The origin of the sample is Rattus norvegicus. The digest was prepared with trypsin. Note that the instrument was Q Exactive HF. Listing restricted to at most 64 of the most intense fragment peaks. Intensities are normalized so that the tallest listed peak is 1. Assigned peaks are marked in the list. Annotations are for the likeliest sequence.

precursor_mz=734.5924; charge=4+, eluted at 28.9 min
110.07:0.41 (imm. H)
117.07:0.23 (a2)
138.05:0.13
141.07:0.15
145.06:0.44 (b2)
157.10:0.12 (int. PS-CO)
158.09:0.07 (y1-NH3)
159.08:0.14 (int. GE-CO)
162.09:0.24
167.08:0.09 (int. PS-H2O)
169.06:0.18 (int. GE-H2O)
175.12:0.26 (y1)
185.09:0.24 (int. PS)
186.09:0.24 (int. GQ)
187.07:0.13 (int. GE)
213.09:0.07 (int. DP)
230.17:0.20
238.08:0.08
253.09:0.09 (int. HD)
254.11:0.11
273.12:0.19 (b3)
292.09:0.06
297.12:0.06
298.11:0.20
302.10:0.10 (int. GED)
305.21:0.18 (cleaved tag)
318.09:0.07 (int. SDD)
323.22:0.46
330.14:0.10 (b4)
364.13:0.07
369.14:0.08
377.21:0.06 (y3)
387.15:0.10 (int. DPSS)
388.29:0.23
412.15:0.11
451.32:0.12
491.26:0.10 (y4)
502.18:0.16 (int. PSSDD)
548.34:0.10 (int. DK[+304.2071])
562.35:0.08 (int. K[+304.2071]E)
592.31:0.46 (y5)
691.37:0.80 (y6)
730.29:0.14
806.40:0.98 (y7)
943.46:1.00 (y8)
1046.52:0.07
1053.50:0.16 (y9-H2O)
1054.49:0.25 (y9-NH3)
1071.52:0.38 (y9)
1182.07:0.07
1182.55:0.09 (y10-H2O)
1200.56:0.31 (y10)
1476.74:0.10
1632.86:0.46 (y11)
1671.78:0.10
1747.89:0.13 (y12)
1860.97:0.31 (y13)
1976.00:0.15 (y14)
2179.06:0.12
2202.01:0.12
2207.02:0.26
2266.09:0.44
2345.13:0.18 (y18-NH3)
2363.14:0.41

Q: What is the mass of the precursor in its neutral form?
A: Neutral mass = 4 × (m/z − 1.00728) = 2934.340 Da.

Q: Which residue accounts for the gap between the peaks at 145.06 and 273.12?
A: The separation is 128.06, consistent with glutamine (Q) at residue mass 128.06.

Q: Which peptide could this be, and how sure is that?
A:
#1 SGQGEDPSSDDLDK[+304.2071]EQHDVTNTTR, 99%

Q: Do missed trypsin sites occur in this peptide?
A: The count is 1, after K14.